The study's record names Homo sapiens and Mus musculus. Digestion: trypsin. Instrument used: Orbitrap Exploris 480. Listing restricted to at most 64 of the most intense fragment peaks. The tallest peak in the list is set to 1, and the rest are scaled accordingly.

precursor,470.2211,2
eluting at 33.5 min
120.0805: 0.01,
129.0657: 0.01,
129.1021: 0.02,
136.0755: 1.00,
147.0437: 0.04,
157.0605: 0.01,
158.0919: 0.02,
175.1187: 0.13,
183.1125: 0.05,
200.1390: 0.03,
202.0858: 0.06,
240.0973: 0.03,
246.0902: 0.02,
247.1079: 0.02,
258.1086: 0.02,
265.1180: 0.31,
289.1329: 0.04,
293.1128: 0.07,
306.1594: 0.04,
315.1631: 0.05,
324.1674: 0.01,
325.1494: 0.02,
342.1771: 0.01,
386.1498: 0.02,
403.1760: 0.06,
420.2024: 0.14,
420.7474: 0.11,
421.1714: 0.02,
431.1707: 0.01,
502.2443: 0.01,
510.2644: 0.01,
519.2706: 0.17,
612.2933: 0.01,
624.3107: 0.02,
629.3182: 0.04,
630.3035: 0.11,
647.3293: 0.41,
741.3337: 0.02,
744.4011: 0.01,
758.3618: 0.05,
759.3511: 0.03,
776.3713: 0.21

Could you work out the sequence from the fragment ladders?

Neutral mass 938.428 Da (precursor m/z 470.2211, 2+).

y ions: C-terminus first, starting mass water plus a proton (19.018):
y1 175.1187: +156.1009 = R
y2 306.1594: +131.0407 = M
y3 420.2024: +114.0430 = N
y4 519.2706: +99.0682 = V
y5 647.3293: +128.0587 = Q
y6 776.3713: +129.0420 = E
What is left from the last y ion to MH+: 163.06 = Y

b ions: N-terminus first, starting mass one proton (1.007):
b2 293.1128: +292.1055 = a gap that may be E + Y (this step gives no order)
b3 421.1714: +128.0586 = Q

The assignment is YEQVNMR, and calculation gives its mass as 938.428 Da.

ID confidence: near certain, 99%
Fragment matches: immonium Y (136.0755); y5 (647.3293); a2 (265.1180); y6 (776.3713); y4 (519.2706); y3 (420.2024); y1 (175.1187); y5-NH3 (630.3035); b2 (293.1128); y3-NH3 (403.1760); y6-H2O (758.3618); y2 (306.1594); y2-NH3 (289.1329); internal EQ-H2O (240.0973); y6-NH3 (759.3511); y1-NH3 (158.0919); internal NM (246.0902); internal EQ (258.1086); b3 (421.1714); internal QVN (342.1771); y4-NH3 (502.2443); y5++ (324.1674)